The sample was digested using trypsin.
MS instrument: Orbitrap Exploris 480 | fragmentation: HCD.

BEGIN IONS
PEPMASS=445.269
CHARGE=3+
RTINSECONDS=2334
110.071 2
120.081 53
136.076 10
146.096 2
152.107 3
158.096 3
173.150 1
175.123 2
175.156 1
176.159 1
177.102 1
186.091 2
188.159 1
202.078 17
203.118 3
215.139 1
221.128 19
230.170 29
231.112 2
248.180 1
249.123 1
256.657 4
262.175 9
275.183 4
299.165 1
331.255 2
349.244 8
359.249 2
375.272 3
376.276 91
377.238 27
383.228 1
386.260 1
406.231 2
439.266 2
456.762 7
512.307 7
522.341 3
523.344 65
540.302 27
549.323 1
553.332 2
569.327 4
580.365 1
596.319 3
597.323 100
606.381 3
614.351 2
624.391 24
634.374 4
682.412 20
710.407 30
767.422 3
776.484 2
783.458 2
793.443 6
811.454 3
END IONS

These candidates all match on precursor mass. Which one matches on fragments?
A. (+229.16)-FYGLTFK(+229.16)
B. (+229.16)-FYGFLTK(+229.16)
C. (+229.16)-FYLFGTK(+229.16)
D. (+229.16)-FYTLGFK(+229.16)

Candidate A.

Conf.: 0.99
Peak assignments:
597.323,b3
376.276,y1
523.344,y2
120.081,Imm-F
710.407,b4
230.170,cleaved tag
540.302,b2
377.238,b1
624.391,y3
682.412,a4
221.128,internal-TF-CO
136.076,Imm-Y
262.175,y2++
349.244,a1
512.307,a2
793.443,b5-H2O
569.327,a3
811.454,b5
606.381,y3-H2O
439.266,parent-H2O+++
783.458,a5
359.249,y1-NH3
776.484,y5-H2O
231.112,internal-TF-H2O
249.123,internal-TF
215.139,internal-LT